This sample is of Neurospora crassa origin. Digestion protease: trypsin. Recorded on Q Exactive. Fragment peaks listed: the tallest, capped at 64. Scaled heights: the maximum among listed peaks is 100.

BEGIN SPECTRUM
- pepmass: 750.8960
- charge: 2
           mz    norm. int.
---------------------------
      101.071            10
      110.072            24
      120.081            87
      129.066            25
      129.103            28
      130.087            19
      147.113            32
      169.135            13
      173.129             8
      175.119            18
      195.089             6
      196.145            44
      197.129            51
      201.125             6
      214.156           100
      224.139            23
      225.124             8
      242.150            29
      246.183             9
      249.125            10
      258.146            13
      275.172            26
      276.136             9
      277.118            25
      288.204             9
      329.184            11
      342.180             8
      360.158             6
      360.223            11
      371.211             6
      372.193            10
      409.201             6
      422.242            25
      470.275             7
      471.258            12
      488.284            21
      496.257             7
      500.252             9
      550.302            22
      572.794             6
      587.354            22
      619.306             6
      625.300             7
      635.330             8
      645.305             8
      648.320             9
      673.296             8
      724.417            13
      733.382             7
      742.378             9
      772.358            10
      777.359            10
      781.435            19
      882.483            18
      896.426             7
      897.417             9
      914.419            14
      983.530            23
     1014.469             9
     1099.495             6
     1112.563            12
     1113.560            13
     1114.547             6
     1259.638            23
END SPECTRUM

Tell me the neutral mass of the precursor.
1499.777 Da, i.e. (m/z − 1.00728) × 2.

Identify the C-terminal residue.
K (lysine).

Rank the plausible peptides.
QIFETTGHVQNVK
Match confidence: confident, 99%

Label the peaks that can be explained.
101.071 -> a1 | 110.072 -> imm(H) | 120.081 -> imm(F) | 129.103 -> y1-H2O | 130.087 -> y1-NH3 | 147.113 -> y1 | 195.089 -> internal GH | 214.156 -> a2 | 224.139 -> b2-H2O | 225.124 -> b2-NH3 | 242.150 -> b2 | 246.183 -> y2 | 249.125 -> internal FE-CO | 277.118 -> internal FE | 342.180 -> internal VQN | 360.223 -> y3 | 371.211 -> b3-H2O | 372.193 -> b3-NH3 | 470.275 -> y4-H2O | 471.258 -> y4-NH3 | 488.284 -> y4 | 500.252 -> b4-H2O | 587.354 -> y5 | 619.306 -> b5 | 724.417 -> y6 | 742.378 -> p-NH3++ | 781.435 -> y7 | 882.483 -> y8 | 896.426 -> b8-H2O | 897.417 -> b8-NH3 | 983.530 -> y9 | 1112.563 -> y10 | 1113.560 -> y10 13C | 1259.638 -> y11

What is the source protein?
Nuclear and cytoplasmic polyadenylated RNA-binding protein pub1 (NCU07874, Q7SAS0), residues 109 to 121.

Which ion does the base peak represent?
m/z 214.156 is a2: the first 2 residues (QI), charge 1+, minus CO.